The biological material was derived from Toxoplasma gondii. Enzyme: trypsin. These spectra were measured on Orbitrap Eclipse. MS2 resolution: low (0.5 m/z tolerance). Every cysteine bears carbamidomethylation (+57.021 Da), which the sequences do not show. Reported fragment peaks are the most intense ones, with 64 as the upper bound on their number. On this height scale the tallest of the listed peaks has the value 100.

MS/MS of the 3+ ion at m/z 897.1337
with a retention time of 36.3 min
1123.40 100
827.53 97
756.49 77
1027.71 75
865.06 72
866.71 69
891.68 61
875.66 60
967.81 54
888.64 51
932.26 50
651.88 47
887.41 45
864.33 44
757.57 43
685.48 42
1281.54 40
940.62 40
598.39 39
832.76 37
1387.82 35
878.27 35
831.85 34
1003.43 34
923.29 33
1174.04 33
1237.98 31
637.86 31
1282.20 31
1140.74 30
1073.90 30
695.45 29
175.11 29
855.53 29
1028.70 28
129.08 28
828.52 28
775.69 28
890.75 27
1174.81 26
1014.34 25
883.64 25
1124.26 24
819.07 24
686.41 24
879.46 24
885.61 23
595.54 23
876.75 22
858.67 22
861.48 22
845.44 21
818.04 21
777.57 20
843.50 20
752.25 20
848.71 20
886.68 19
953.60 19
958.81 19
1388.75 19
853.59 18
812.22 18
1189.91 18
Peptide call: KSQTPERPQHLSCLSLAASPASAPR, probability 0.99
Modifications: only the fixed ones | Chemical formula: C113H189N37O37S | Calculated monoisotopic mass: 2688.3766 Da | Mass error: +1.0 ppm | Intensity explained: 56% | Bond coverage: 14 of 24 | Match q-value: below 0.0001 | Organism: Toxoplasma gondii | Order not fixed by the main ion series: Q3-T4, P5-P8, Q9-H10, L16-A17, P20-P24
Assignments: y1 = 175.11, b10²⁺ = 595.54, y6 = 598.39, b11²⁺ = 651.88, y7 = 685.48, y7 iso1 = 686.41, b12²⁺ = 695.45, y8 = 756.49, y8 iso1 = 757.57, b13²⁺ = 775.69, y9 or b7 = 827.53, b14²⁺ = 831.85, b15-H2O²⁺ = 866.71, b15²⁺ = 875.66, y17²⁺ = 883.64, y18²⁺ or b16²⁺ = 932.26, y10 = 940.62, b17-H2O²⁺ = 958.81, b17²⁺ = 967.81, b18²⁺ = 1003.43, y11 = 1027.71, y11 iso1 = 1028.70, y21²⁺ = 1123.40, y12 = 1140.74, y22²⁺ or b22²⁺ = 1174.04, y23²⁺ = 1237.98, y24²⁺ = 1281.54, y14 = 1387.82, y14 iso1 = 1388.75